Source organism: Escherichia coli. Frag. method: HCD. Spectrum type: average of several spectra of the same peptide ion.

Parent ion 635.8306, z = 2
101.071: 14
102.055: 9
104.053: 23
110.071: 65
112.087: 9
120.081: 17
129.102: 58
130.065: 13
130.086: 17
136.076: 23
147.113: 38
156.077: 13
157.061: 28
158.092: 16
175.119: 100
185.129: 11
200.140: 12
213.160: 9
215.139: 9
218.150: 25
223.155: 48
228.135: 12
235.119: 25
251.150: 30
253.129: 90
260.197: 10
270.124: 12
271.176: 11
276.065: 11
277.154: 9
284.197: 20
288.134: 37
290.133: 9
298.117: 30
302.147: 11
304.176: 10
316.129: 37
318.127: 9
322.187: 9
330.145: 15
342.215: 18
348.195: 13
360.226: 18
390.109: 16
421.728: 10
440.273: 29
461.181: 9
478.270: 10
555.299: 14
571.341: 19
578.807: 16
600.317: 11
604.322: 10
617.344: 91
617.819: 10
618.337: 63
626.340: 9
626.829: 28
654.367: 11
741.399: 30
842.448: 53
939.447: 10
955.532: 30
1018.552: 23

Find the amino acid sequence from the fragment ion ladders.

Precursor m/z 635.8306, charge 2+, neutral mass 1269.647 Da.

y ladder, starting at 19.018 for water plus a proton, read from the C-terminus:
y1 175.119: +156.101 = R
y3 440.273: +265.154 = a gap, perhaps H + K
y4 555.299: +115.026 = D
y5 654.367: +99.068 = V
y6 741.399: +87.032 = S
y7 842.448: +101.049 = T
y8 955.532: +113.084 = L/I
What is left from the last y ion to MH+: 315.12 = a gap, perhaps E + W

Result: [315.12 Da]LTSVD[265.154 Da]R, incomplete where a mass is shown. Any L could be I.

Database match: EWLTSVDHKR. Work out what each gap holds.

Gap 315.12 -> EW (315.122)
Gap 265.154 -> HK (265.154)
The peptide's calculated mass is 1269.647 Da.

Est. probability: 99%
Peak annotations:
175.119	y1
110.071	H immonium
842.448	y7
288.134	a2
316.129	b2
298.117	b2-H2O
741.399	y6
955.532	y8
440.273	y3
626.829	p-H2O²⁺
158.092	y1-NH3
555.299	y4
654.367	y5
421.728	y7²⁺
478.270	y8²⁺
112.087	R-NH3 immonium
102.055	a1